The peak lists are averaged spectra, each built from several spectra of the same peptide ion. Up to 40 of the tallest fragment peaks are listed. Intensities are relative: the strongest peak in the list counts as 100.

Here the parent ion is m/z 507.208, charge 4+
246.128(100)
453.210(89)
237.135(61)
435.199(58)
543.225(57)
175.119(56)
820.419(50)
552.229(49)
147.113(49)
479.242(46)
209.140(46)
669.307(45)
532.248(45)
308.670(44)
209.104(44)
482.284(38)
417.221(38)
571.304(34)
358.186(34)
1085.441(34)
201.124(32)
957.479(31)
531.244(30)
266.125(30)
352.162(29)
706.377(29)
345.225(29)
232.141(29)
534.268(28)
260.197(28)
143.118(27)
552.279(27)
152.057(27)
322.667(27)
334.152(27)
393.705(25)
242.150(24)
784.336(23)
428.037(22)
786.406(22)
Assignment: HVDTVC(cam)IS(ph)SYDHDNQR
Match confidence: low, 60%
Runners-up: HVDTVC(cam)ISS(ph)YDHDNQR, low, 40%
The doubt is over which residue is modified.
Protein: Xanthine-guanine phosphoribosyltransferase (gpt, P0A9M5)
Position in protein: 54-69
Annotated peaks under the best match:
mz,ion
175.119,y1
209.140,a2
237.135,b2
334.152,b3-H2O
352.162,b3
417.221,y3
435.199,b4-H2O
453.210,b4
532.248,y4
534.268,b5-H2O
552.229,y9-H3PO4++
552.279,b5
669.307,y5
784.336,y6

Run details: The sample was taken from Escherichia coli. Fragment ions were generated by HCD.